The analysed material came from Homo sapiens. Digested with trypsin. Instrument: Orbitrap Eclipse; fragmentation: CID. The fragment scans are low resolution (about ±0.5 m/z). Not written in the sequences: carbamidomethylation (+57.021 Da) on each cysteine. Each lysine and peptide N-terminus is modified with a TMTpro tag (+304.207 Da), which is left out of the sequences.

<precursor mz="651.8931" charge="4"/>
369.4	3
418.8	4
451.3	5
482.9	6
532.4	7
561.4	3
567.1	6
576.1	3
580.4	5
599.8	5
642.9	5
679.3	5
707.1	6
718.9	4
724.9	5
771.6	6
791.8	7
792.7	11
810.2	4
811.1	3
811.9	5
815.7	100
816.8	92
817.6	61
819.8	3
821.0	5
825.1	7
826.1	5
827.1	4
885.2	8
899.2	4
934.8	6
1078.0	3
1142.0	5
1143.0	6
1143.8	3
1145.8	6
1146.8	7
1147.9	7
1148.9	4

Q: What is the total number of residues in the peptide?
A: Its length is 14 residues.

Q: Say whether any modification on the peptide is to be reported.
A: No, none to report.

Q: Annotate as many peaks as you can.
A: 451.3 is y1 +K; 580.4 is y2 +E; 679.3 is y3 +V; 771.6 is y10²⁺; 821.0 is y11²⁺ +V; 885.2 is y12²⁺ +Q; 934.8 is y13²⁺ +V; 707.1 is b7²⁺; 899.2 is b10²⁺ +IRD

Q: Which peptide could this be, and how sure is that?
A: KVQVSYVIRDEVEK 99%

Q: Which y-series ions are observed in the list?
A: y1, y2, y3, y10, y11, y12 and y13.

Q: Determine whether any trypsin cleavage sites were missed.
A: 2 missed: after K1 and R9.